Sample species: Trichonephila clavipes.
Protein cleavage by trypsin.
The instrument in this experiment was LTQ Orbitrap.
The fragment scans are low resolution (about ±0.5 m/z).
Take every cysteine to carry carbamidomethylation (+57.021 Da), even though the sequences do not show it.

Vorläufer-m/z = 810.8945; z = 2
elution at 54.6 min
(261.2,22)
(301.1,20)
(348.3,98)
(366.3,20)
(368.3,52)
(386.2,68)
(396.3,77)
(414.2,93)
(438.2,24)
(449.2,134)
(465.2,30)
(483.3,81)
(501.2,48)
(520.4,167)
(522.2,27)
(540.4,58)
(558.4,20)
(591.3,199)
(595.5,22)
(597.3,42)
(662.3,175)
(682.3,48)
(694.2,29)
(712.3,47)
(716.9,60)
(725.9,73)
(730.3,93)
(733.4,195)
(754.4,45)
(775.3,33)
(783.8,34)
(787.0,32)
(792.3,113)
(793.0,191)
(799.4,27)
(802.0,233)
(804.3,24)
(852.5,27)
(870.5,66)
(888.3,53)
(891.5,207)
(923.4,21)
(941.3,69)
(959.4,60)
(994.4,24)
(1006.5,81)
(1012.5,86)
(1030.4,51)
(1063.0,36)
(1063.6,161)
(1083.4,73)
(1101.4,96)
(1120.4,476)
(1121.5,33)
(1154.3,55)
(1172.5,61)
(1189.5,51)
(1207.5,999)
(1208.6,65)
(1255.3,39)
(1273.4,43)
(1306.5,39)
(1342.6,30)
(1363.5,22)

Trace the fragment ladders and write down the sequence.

The precursor at m/z 810.8945, charge 2+, has a neutral mass of 1619.774 Da.

y ladder as read from the C-terminus, with water plus a proton (19.018) as the base:
y ion 261.2: +242.2 = maybe E + L/I, or K/Q + N; order not shown
y ion 348.3: +87.1 = S
y ion 449.2: +100.9 = T
y ion 520.4: +71.2 = A
y ion 591.3: +70.9 = A
y ion 662.3: +71.0 = A
y ion 733.4: +71.1 = A
y ion 804.3: +70.9 = A
y ion 891.5: +87.2 = S
y ion 1006.5: +115.0 = D
y ion 1063.6: +57.1 = G
y ion 1120.4: +56.8 = G
y ion 1207.5: +87.1 = S
y ion 1306.5: +99.0 = V
y ion 1363.5: +57.0 = G
Last y -> MH+ (whole peptide): 257.3 = maybe A + W, or C(+57.02) + P, or E + K/Q, or R + T; order not shown

From the N-terminus, the b series, with one proton (1.007) as its origin:
b ion 414.2: +413.2 = unidentified residues
b ion 501.2: +87.0 = S
b ion 558.4: +57.2 = G
b ion 730.3: +171.9 = maybe A + T, or D + G; order not shown
b ion 888.3: +158.0 = maybe A + S, or G + T; order not shown
b ion 959.4: +71.1 = A
b ion 1030.4: +71.0 = A
b ion 1101.4: +71.0 = A
b ion 1172.5: +71.1 = A
b ion 1273.4: +100.9 = T

These steps get as far as <257.3>GVSGGDSAAAAATS<242.2>, leaving the gaps open.

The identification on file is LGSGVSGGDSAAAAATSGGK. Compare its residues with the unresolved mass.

LGS weighs 257.138, for the gap of 257.3.
GGK weighs 242.138, for the gap of 242.2.
Whole peptide: calculated 1619.775 Da, measured 1619.774.

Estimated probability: 99%
Matched peaks:
261.2: y(3)
348.3: y(4)
386.2: a(5)
396.3: b(5)-H2O
414.2: b(5)
449.2: y(5)
483.3: b(6)-H2O
501.2: b(6)
520.4: y(6)
540.4: b(7)-H2O
558.4: b(7)
591.3: y(7)
597.3: b(8)-H2O
662.3: y(8)
682.3: y(17)++
712.3: b(9)-H2O
725.9: y(18)++
730.3: b(9)
733.4: y(9)
754.4: y(19)++
799.4: b(10)-H2O
802.0: p-H2O++
804.3: y(10)
870.5: b(11)-H2O
888.3: b(11)
891.5: y(11)
941.3: b(12)-H2O
959.4: b(12)
1006.5: y(12)
1012.5: b(13)-H2O
1030.4: b(13)
1063.6: y(13)
1083.4: b(14)-H2O
1101.4: b(14)
1120.4: y(14)
1121.5: y(14) iso1
1172.5: b(15)
1189.5: y(15)-H2O
1207.5: y(15)
1208.6: y(15) iso1
1273.4: b(16)
1306.5: y(16)
1342.6: b(17)-H2O
1363.5: y(17)